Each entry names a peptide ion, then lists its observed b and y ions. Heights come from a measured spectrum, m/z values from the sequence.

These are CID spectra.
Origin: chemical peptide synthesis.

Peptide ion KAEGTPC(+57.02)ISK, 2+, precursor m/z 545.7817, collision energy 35
962.4612 <1000> [y9]
891.4241 <570> [y8]
604.3123 <385> [y5]
762.3815 <384> [y7]
857.4186 <253> [b8]
944.4506 <212> [b9]
487.2511 <180> [b5]
234.1448 <140> [y2]
744.3345 <116> [b7]
446.2157 <96> [y8^2+]
200.1394 <86> [b2]
329.1819 <83> [b3]
705.3600 <72> [y6]
472.7289 <56> [b9^2+]
347.2289 <43> [y3]
372.6709 <37> [b7^2+]
507.2596 <30> [y4]
481.7342 <23> [y9^2+]
386.2034 <22> [b4]
353.1836 <14> [y6^2+]
244.1292 <10> [b5^2+]
584.3038 <9> [b6]

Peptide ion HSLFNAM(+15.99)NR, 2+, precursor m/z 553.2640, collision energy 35
881.4298 <1000> [y7]
968.4619 <738> [y8]
768.3458 <686> [y6]
225.0982 <521> [b2]
621.2773 <266> [y5]
817.3661 <172> [b7]
485.2507 <145> [b4]
507.2344 <141> [y4]
338.1823 <115> [b3]
599.2936 <78> [b5]
436.1973 <67> [y3]
670.3307 <40> [b6]
384.6765 <38> [y6^2+]
243.1290 <33> [b4^2+]
484.7346 <33> [y8^2+]
931.4091 <30> [b8]
289.1619 <27> [y2]
175.1190 <24> [y1]
441.2185 <7> [y7^2+]
409.1867 <4> [b7^2+]
311.1423 <2> [y5^2+]
254.1208 <1> [y4^2+]
300.1505 <1> [b5^2+]

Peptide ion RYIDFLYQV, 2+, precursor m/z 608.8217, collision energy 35
550.2822 <1000> [b8^2+]
486.2529 <781> [b7^2+]
808.4352 <548> [b6]
971.4985 <486> [b7]
246.1448 <202> [y2]
409.2082 <188> [y3]
695.3511 <105> [b5]
522.2922 <84> [y4]
1099.5571 <68> [b8]
433.2558 <61> [b3]
404.7213 <47> [b6^2+]
548.2827 <45> [b4]
784.3876 <25> [y6]
669.3607 <22> [y5]
320.1717 <15> [b2]
348.1792 <8> [b5^2+]
897.4716 <1> [y7]

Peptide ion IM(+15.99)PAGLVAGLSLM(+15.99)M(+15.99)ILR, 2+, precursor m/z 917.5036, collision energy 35
787.4438 <1000> [y15^2+]
1065.5795 <433> [y9]
1136.6166 <404> [y10]
895.4740 <333> [y7]
1235.6851 <221> [y11]
1573.8805 <206> [y15]
769.4277 <198> [b8]
698.3906 <165> [b7]
1008.5580 <141> [y8]
808.4420 <130> [y6]
939.5332 <125> [b10]
695.3579 <107> [y5]
826.4492 <86> [b9]
599.3221 <79> [b6]
1405.7905 <72> [y13]
1659.8882 <65> [b16]
1026.5652 <58> [b11]
548.3225 <42> [y4]
1286.6847 <37> [b13]
1546.8042 <36> [b15]
860.9615 <34> [y16^2+]
1348.7690 <34> [y12]
1139.6493 <30> [b12]
429.2166 <23> [b4]
486.2381 <20> [b5]
288.2030 <20> [y2]
401.2871 <18> [y3]
1433.7201 <12> [b14]
1476.8276 <6> [y14]
738.9175 <5> [y14^2+]
618.3461 <4> [y11^2+]
261.1267 <3> [b2]
674.8882 <2> [y12^2+]
703.3989 <2> [y13^2+]
358.1795 <1> [b3]
533.2934 <1> [y9^2+]

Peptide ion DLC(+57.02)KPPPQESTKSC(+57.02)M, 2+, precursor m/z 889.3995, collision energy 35
1261.5552 <1000> [y11]
831.8860 <273> [y14^2+]
389.1489 <143> [b3]
1164.5023 <120> [y10]
775.3440 <75> [y13^2+]
1067.4496 <74> [y9]
814.8740 <62> [b14^2+]
1381.6780 <54> [b12]
713.2957 <53> [y6]
1065.5034 <53> [b9]
695.3287 <50> [y12^2+]
734.8586 <48> [b13^2+]
631.2812 <38> [y11^2+]
1253.5830 <36> [b11]
614.2966 <35> [b5]
842.3383 <30> [y7]
525.2159 <25> [y4]
1389.6501 <25> [y12]
936.4608 <20> [b8]
1152.5354 <18> [b10]
626.2637 <17> [y5]
517.2439 <17> [b4]
691.3427 <15> [b12^2+]
397.1210 <12> [y3]
582.7548 <10> [y10^2+]
711.3494 <9> [b6]
310.0890 <9> [y2]
534.2285 <7> [y9^2+]
1468.7101 <6> [b13]
808.4022 <6> [b7]
970.3969 <5> [y8]
627.2952 <4> [b11^2+]
1549.6808 <3> [y13]
533.2553 <2> [b9^2+]
576.7713 <1> [b10^2+]
468.7340 <1> [b8^2+]

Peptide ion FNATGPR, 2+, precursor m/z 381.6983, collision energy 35
501.2780 <1000> [y5]
262.1186 <609> [b2]
329.1932 <452> [y3]
430.2408 <447> [y4]
333.1557 <226> [b3]
615.3209 <91> [y6]
434.2034 <81> [b4]
272.1717 <43> [y2]
175.1190 <10> [y1]
308.1641 <9> [y6^2+]
491.2249 <8> [b5]
251.1426 <4> [y5^2+]
588.2776 <1> [b6]
215.6241 <1> [y4^2+]

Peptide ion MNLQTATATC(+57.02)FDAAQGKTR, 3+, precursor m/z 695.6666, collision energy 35
799.8832 <1000> [y15^2+]
863.9125 <597> [y16^2+]
920.4545 <535> [y17^2+]
749.3594 <466> [y14^2+]
659.3181 <309> [b6]
977.4760 <253> [y18^2+]
660.3787 <237> [y6]
588.2810 <206> [b5]
905.4166 <175> [b17^2+]
627.7984 <140> [y11^2+]
589.3416 <114> [y5]
246.0907 <106> [b2]
577.2746 <105> [y10^2+]
359.1747 <103> [b3]
831.4029 <102> [b8]
487.2333 <97> [b4]
731.4158 <91> [y7]
846.4428 <71> [y8]
955.9404 <67> [b18^2+]
760.3658 <55> [b7]
366.2116 <37> [y7^2+]
404.2616 <32> [y3]
276.1666 <29> [y2]
461.2831 <26> [y4]
295.1745 <15> [y5^2+]
1239.5497 <9> [b11]
231.1452 <8> [y4^2+]
1092.4812 <6> [b10]
1354.5765 <5> [b12]
1254.5896 <3> [y11]

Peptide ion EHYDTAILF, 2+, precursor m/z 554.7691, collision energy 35
472.2296 <1000> [b8^2+]
830.3679 <800> [b7]
943.4520 <482> [b8]
279.1703 <377> [y2]
463.2915 <189> [y4]
166.0863 <122> [y1]
415.6876 <79> [b7^2+]
717.2839 <45> [b6]
392.2544 <32> [y3]
545.1990 <28> [b4]
646.2467 <7> [b5]
267.1088 <7> [b2]
564.3392 <6> [y5]
842.4294 <6> [y7]
430.1721 <4> [b3]
490.2478 <3> [y8^2+]
359.1456 <1> [b6^2+]
679.3661 <1> [y6]
273.1032 <1> [b4^2+]
979.4883 <1> [y8]

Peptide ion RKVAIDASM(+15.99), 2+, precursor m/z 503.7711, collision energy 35
683.4199 <1000> [b6]
568.3929 <844> [b5]
754.4570 <725> [b7]
841.4890 <631> [b8]
253.0853 <532> [y2]
166.0532 <492> [y1]
421.2481 <326> [b8^2+]
324.1224 <310> [y3]
439.1493 <310> [y4]
455.3089 <184> [b4]
384.2718 <166> [b3]
342.2136 <99> [b6^2+]
552.2334 <89> [y5]
623.2705 <77> [y6]
377.7321 <76> [b7^2+]
285.2033 <64> [b2]
722.3389 <33> [y7]
228.1581 <10> [b4^2+]
850.4339 <7> [y8]

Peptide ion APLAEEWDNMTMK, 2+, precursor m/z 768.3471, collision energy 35
925.3906 <1000> [y7]
1054.4332 <980> [y8]
732.8285 <910> [y12^2+]
1183.4758 <897> [y9]
1254.5129 <704> [y10]
739.3113 <606> [y6]
624.2844 <454> [y5]
611.3035 <372> [b6]
912.4098 <287> [b8]
1367.5970 <271> [y11]
482.2609 <213> [b5]
282.1812 <203> [b3]
379.2010 <200> [y3]
353.2183 <193> [b4]
797.3828 <170> [b7]
1157.4932 <132> [b10]
510.2415 <115> [y4]
684.3021 <113> [y11^2+]
1258.5409 <86> [b11]
1389.5813 <74> [b12]
1026.4528 <67> [b9]
278.1533 <53> [y2]
592.2416 <31> [y9^2+]
627.7601 <16> [y10^2+]
527.7203 <14> [y8^2+]
1464.6498 <6> [y12]
370.1593 <3> [y6^2+]